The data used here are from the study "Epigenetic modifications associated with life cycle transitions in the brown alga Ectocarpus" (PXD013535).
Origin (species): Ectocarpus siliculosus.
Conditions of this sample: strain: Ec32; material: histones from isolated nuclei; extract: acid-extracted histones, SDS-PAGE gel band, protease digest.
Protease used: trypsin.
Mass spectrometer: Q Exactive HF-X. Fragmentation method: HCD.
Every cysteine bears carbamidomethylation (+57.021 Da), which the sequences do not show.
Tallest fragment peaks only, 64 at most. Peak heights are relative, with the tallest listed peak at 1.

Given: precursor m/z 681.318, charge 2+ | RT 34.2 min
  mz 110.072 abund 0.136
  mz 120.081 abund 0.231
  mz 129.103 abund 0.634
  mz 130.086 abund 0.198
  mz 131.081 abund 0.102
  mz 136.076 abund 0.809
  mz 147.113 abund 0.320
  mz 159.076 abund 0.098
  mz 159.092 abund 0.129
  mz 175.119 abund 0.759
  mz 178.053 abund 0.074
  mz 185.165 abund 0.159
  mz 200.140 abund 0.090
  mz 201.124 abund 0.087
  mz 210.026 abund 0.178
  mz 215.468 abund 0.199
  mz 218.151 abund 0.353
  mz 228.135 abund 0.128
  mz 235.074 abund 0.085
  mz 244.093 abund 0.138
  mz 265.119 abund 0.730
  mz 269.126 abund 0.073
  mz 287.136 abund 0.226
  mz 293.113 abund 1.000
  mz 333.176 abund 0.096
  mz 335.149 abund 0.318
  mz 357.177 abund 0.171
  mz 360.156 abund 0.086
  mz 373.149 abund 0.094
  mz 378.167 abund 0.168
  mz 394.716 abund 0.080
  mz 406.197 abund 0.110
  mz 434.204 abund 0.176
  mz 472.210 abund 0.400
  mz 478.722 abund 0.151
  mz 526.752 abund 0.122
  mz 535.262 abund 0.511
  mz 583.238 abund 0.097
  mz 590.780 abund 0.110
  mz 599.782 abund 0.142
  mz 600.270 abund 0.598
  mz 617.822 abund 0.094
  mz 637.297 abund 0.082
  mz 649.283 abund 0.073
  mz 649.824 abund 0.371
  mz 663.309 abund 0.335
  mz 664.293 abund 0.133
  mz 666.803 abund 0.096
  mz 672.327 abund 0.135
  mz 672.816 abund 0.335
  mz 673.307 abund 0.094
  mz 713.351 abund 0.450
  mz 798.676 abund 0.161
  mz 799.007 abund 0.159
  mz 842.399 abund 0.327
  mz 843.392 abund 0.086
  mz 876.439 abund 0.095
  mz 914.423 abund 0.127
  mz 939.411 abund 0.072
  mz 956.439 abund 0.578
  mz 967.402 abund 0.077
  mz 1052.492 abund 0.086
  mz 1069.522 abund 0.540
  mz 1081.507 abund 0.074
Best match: YELNEIQHCR - 99%
Theoretical neutral mass: 1360.6194 Da | Matched intensity: 58% | Organism: Ectocarpus siliculosus
Marked peaks: immonium H at 110.072, immonium Y at 136.076, y1 at 175.119, int LN-CO at 200.140, int LN at 228.135, int NE at 244.093, a2 at 265.119, b2 at 293.113, y2 at 335.149, y5(2+) at 357.177, b3 at 406.197, y3 at 472.210, y7(2+) at 478.722, y8-NH3(2+) at 526.752, y8(2+) at 535.262, y4-NH3 at 583.238, y9-H2O(2+) at 590.780, y9(2+) at 599.782, y4 at 600.270, b5 at 649.283, y5 at 713.351, y6 at 842.399, y7-NH3 at 939.411, y7 at 956.439, y8-NH3 at 1052.492, y8 at 1069.522